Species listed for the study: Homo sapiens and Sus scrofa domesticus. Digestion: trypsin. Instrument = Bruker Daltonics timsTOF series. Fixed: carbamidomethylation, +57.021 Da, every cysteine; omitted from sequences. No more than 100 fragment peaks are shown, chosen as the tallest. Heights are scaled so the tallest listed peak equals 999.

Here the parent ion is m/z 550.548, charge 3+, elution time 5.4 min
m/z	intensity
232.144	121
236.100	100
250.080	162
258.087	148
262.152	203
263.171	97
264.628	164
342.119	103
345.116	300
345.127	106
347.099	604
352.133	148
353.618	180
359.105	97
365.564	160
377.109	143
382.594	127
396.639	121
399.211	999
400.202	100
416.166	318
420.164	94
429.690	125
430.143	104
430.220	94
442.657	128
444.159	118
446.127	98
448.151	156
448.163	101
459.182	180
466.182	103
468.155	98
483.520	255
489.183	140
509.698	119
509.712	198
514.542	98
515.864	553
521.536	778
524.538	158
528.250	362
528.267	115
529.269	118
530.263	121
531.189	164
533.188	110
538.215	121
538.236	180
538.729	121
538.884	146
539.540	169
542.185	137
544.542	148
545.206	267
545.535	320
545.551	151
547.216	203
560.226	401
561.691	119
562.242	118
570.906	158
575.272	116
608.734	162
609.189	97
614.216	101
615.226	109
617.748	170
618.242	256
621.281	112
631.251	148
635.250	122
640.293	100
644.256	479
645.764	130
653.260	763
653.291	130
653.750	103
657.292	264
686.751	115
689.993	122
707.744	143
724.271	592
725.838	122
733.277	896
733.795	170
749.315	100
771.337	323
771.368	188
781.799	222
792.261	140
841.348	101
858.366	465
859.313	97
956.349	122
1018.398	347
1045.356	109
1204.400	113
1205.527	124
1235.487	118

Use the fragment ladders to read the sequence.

Converting the precursor at m/z 550.548 (3+) to neutral mass gives 1648.622 Da.

With water plus a proton (19.018) as the starting point, the y ladder from the C-terminus reads:
y2 262.152: +243.134 = possibly D + K, or R + S
y3 399.211: +137.059 = H
y4 528.250: +129.039 = E
y5 657.292: +129.042 = maybe E
y6 771.337: +114.045 = N
y7 858.366: +87.029 = S
y8 1018.398: +160.032 = C(+57.02)
Difference between MH+ and the last y ion: 631.23 = unidentified residues

b series, reading in from the N-terminus, initial value a proton (1.007):
b ion 345.127: +344.120 = unidentified residues
b ion 416.166: +71.039 = A
b ion 531.189: +115.023 = D
b ion 792.261: +261.072 = possibly C(+57.02) + T, or M(+15.99) + N

b 531.189 plus y 1018.398 differs from the neutral mass plus two protons by 101.05 = T

What the steps support is (344.120 Da)ADTCSN(129.042 Da)EH(243.134 Da); they leave the rest open.

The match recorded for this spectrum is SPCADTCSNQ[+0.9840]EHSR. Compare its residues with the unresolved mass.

SPC[+57.0215] accounts for the 344.120 gap (calc. 344.115).
Q[+0.9840] accounts for the 129.042 gap (calc. 129.043).
SR accounts for the 243.134 gap (calc. 243.133).
Calculated mass 1648.621 Da; observed 1648.622 Da.

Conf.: probable
Peaks accounted for: y2 262.152; y3 399.211; y4 528.250; y4(2+) 264.628; y5 657.292; y6 771.337; y7 858.366; y7(2+) 429.690; y8 1018.398; y8(2+) 509.698; y9(2+) 560.226; y10(2+) 617.748; y11(2+) 653.260; y12(2+) 733.277; y12(3+) 489.183; y13(2+) 781.799; y13(3+) 521.536; b3 345.127; b4 416.166; b5 531.189; b7 792.261; y7-NH3 841.348; y10-H2O(2+) 608.734; y11-H2O(2+) 644.256; y12-H2O(2+) 724.271; b6-H2O 614.216; p-H2O(3+) 544.542; internal-CAD 347.099; internal-CADT 448.151